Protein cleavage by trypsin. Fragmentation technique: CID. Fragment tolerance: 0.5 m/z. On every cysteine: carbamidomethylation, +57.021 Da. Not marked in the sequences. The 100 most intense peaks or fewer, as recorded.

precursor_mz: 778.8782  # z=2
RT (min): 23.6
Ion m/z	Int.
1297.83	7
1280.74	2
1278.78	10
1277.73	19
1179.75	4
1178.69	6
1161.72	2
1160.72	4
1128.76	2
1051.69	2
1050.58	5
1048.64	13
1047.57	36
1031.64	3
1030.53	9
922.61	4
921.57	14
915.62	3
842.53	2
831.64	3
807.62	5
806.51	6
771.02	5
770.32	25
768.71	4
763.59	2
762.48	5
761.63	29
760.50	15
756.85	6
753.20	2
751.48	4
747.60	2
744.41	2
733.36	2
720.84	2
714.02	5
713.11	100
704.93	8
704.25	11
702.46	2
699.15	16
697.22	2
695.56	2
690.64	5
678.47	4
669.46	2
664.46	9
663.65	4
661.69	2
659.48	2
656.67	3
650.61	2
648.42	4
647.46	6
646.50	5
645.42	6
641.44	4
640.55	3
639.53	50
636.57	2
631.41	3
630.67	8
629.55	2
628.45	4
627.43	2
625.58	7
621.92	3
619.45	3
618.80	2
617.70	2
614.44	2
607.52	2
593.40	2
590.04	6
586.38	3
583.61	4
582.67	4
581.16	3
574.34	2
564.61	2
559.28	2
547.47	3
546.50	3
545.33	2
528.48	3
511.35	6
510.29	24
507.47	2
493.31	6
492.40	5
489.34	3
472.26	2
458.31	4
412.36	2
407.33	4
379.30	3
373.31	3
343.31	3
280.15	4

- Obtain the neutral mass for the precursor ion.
  By the relation M = (m/z − 1.00728) × 2, M is 1555.742 Da.

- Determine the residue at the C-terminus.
  Asparagine (N).

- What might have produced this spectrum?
  MKHLPAQDEQVFN (99%)

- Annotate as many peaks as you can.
  y(2) = 280.15, y(4)-H2O = 489.34, b(4)-H2O = 492.40, b(4)-NH3 = 493.31, y(4) = 507.47, b(4) = 510.29, b(4) iso1 = 511.35, y(5)-NH3 = 619.45, b(11)++ = 639.53, b(6) = 678.47, b(12)++ = 713.11, y(6)-H2O = 733.36, y(6) = 751.48, b(7) = 806.51, b(8) = 921.57, b(8) iso1 = 922.61, y(9)-NH3 = 1030.53, y(9)-NH3 iso1 = 1031.64, y(9) = 1047.57, y(9) iso1 = 1048.64, b(9) = 1050.58, b(9) iso1 = 1051.69, b(10) = 1178.69, b(10) iso1 = 1179.75, b(11) = 1277.73, b(11) iso1 = 1278.78

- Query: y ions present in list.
  y2, y4, y6 and y9.